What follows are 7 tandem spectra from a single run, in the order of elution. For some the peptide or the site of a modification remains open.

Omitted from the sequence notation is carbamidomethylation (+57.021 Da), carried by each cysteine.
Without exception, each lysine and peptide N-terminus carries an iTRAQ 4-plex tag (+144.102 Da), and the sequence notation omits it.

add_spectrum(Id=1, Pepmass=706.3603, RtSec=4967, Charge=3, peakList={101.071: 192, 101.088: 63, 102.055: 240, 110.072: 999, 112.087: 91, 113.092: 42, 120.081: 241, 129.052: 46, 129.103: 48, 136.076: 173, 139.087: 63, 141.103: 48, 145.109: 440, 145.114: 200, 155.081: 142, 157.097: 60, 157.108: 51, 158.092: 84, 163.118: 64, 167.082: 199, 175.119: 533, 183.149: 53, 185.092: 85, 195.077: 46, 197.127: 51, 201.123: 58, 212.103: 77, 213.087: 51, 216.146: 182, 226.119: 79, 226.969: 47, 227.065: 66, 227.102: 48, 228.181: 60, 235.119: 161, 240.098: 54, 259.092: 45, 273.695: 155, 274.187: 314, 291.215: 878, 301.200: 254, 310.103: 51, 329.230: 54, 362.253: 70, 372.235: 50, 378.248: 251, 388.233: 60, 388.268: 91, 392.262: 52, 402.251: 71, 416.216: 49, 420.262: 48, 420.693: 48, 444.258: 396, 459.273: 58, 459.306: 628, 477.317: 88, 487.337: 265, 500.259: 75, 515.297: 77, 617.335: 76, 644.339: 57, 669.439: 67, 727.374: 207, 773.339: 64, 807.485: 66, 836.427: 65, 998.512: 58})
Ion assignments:
175.119	y1 +R
459.273	y3 +QR
216.146	b1 +A
444.258	b3 +DI
515.297	b4 +A
157.108	y1-H2O
158.092	y1-NH3
101.071	Imm-Q
112.087	Imm-R-NH3
120.081	Imm-F
145.109	intact tag
Top candidate: ADIAFLIDGS[Phospho]FNIGQRR
Probability correct: 0.30
Close rivals: -

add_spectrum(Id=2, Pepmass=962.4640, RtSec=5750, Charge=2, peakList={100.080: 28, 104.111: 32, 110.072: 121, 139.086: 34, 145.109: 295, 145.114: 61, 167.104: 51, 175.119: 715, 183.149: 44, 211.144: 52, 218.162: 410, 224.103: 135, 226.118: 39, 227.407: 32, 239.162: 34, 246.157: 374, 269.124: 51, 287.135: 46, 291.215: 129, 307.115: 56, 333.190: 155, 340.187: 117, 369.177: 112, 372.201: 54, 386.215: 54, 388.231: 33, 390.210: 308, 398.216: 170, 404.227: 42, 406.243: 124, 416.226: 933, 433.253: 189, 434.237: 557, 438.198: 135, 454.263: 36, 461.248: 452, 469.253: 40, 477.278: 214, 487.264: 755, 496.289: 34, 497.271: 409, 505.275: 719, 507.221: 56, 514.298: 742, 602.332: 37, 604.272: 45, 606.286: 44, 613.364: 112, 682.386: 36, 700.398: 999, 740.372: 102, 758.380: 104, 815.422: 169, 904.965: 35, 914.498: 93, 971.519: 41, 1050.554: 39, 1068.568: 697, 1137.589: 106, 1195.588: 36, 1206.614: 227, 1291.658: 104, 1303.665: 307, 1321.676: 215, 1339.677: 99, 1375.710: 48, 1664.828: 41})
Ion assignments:
175.119	y1 +R
246.157	b1 +T
333.190	b2 +S
434.237	b3 +T
386.215	y4-H3PO4
613.364	y11-H3PO4^2+
416.226	b3-H2O
218.162	a1
406.243	a3
226.118	internal GPA
145.109	intact tag
Top candidate: TSTS[Phospho]KSGRIGPAAS[Phospho]R
Probability correct: 0.35
Close rivals: TSTAPS[Phospho]SPGVDSVPLQR picked at isotope +1 (0.15); TSTSKS[Phospho]GRIGPAAS[Phospho]R (0.10)

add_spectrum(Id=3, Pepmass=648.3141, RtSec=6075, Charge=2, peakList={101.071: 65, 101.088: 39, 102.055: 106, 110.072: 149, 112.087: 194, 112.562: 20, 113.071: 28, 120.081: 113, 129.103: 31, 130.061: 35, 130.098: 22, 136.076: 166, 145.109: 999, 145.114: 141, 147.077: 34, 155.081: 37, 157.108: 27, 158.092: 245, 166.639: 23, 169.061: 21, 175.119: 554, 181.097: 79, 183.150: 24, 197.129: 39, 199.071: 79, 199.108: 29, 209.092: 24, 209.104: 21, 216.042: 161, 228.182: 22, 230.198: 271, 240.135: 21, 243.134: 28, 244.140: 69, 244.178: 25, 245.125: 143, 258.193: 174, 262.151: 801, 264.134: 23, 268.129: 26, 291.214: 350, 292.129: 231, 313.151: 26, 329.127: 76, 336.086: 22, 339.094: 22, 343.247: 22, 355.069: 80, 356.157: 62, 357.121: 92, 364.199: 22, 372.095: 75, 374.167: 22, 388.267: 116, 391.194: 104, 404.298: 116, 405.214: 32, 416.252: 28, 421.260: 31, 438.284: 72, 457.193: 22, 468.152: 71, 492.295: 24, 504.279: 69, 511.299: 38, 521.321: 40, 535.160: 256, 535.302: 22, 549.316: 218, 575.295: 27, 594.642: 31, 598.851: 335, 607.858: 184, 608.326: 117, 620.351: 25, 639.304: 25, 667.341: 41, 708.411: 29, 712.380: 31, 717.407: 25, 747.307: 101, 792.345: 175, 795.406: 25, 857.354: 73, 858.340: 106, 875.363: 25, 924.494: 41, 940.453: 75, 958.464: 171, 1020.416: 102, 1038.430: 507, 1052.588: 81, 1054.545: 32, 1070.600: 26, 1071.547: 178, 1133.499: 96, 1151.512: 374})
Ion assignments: no assignments
Top candidate: unknown

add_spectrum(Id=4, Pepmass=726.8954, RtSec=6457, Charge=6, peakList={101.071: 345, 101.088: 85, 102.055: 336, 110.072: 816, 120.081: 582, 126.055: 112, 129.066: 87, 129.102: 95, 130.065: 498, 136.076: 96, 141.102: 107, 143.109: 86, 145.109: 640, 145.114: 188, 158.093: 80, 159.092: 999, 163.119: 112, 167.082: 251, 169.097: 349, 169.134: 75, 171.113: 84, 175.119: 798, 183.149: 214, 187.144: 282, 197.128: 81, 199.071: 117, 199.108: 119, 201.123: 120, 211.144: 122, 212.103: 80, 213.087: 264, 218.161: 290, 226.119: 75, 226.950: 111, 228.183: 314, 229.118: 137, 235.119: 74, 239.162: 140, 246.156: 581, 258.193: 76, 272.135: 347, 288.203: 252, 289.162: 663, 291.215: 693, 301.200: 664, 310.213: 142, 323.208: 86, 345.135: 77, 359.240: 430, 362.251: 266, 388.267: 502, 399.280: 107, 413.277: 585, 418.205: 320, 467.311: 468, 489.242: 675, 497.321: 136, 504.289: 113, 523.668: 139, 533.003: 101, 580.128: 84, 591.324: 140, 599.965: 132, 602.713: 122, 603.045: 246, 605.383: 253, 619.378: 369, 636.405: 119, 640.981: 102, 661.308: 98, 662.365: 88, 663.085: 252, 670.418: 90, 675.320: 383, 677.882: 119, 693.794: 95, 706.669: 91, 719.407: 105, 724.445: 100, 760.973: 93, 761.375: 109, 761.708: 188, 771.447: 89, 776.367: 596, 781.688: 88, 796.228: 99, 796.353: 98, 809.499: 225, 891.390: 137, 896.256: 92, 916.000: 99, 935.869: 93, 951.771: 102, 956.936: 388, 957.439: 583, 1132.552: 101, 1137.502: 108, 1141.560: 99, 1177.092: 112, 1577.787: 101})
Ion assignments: no assignments
Top candidate: unknown

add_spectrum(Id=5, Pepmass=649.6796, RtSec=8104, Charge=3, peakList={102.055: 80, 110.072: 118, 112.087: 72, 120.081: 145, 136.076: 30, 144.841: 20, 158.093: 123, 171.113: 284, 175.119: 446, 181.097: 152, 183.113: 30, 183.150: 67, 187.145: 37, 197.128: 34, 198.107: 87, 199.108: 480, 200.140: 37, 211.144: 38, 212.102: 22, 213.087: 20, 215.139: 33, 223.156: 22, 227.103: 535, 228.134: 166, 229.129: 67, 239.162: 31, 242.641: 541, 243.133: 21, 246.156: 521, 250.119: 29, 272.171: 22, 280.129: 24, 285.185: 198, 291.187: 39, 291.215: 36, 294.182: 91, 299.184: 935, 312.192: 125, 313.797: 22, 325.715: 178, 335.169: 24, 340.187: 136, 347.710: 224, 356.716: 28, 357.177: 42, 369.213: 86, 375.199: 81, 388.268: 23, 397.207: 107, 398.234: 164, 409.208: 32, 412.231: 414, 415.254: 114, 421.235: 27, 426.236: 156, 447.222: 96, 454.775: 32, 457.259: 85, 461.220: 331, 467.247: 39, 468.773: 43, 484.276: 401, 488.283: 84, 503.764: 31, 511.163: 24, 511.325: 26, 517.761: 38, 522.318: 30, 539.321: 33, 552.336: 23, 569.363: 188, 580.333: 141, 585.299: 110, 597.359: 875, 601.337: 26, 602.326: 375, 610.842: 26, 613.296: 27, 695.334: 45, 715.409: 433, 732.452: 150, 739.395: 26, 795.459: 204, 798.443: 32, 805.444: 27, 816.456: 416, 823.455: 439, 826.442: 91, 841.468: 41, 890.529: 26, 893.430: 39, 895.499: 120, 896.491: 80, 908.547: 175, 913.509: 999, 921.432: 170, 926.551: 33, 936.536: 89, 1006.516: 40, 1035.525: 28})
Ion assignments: no assignments
Top candidate: no confident match

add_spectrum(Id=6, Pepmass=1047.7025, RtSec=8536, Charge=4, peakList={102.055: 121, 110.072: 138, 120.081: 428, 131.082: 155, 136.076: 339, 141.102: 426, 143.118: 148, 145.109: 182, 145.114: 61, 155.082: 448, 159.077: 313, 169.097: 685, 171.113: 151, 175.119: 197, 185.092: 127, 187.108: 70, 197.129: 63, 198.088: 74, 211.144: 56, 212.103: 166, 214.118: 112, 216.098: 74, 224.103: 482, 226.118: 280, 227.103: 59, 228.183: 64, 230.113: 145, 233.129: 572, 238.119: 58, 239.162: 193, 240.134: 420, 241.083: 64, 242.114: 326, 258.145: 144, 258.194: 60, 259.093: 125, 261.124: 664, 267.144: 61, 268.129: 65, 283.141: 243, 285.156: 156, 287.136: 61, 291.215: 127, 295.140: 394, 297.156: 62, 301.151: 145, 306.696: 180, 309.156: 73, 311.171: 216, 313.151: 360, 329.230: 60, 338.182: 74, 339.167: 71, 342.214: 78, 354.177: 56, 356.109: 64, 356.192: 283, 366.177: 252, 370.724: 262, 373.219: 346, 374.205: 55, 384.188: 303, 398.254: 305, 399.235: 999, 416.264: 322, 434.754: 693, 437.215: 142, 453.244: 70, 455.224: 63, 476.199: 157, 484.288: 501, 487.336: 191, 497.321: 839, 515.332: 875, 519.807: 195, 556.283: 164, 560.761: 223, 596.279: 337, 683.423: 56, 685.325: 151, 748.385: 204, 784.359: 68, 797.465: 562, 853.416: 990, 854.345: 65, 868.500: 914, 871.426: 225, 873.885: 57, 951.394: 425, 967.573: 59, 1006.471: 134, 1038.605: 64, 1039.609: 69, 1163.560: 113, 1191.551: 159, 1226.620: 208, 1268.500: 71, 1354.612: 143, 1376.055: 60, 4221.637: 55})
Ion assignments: no assignments
Top candidate: no peptide assigned

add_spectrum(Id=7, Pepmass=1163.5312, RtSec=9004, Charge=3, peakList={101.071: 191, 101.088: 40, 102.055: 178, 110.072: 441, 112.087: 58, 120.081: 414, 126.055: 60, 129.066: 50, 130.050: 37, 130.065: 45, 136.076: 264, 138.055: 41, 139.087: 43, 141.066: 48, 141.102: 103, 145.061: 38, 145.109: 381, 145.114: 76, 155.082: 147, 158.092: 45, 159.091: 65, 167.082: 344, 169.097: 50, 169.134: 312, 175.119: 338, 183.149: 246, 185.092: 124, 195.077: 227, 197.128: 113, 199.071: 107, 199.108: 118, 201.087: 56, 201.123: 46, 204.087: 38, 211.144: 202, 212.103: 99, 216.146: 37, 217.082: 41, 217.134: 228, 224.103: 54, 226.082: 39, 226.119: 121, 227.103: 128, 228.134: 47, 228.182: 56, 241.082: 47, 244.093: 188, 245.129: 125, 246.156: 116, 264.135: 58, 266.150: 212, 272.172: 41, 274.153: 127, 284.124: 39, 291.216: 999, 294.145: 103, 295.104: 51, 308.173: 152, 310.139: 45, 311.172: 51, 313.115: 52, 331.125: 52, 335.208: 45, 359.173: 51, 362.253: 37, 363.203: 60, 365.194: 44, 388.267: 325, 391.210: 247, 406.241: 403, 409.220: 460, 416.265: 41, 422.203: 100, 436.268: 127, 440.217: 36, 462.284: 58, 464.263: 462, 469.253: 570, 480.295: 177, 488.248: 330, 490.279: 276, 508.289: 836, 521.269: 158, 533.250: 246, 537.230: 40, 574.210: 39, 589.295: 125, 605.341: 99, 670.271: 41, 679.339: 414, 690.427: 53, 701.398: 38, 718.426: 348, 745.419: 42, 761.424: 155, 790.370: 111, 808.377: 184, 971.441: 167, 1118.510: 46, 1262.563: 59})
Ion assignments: no assignments
Top candidate: unidentified

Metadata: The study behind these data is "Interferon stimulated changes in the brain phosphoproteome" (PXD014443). The sample derives from Mus musculus. The sample: material: primary astrocytes; extract: singly phosphorylated peptides; fraction: 2. The proteins were cleaved with trypsin. Mass spectrometer used: Q Exactive.